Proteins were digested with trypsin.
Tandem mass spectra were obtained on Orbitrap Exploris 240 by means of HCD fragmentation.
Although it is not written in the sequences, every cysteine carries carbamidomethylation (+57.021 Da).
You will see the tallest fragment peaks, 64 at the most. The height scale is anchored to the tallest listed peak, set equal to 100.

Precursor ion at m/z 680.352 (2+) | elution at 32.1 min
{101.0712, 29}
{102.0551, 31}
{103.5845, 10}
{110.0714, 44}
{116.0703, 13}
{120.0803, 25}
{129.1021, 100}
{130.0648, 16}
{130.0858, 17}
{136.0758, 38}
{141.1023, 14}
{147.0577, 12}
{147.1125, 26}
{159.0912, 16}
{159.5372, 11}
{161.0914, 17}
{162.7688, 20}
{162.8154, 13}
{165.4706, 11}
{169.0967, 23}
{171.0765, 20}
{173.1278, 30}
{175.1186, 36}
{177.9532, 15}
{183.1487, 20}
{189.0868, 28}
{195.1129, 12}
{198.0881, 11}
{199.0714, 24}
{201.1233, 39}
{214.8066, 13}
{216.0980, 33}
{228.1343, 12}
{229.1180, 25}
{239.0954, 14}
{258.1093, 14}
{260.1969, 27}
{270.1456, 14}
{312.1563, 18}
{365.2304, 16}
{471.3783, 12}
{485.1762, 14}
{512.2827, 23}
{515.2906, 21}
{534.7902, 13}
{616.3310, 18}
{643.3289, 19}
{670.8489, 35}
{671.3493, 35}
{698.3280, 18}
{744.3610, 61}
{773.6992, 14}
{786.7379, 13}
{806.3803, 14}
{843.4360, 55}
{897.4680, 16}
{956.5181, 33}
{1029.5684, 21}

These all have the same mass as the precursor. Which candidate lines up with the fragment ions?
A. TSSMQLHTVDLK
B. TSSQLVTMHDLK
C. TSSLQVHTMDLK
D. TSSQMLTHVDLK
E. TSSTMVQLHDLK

TSSQLVTMHDLK, option B. Matched b and y ion counts: 3 for A, 9 for B, 6 for C, 4 for D and 4 for E.

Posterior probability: 99%
Identified fragments: y1+ (147.11), y2+ (260.20), y4+ (512.28), y5+ (643.33), y6+ (744.36), y7+ (843.44), y8+ (956.52), b2+ (189.09), b6+ (616.33), y1-H2O+ (129.10), y1-NH3+ (130.09), b2-H2O+ (171.08), b3-H2O+ (258.11), a2+ (161.09), p-H2O++ (671.35), imm Q (101.07), imm H (110.07)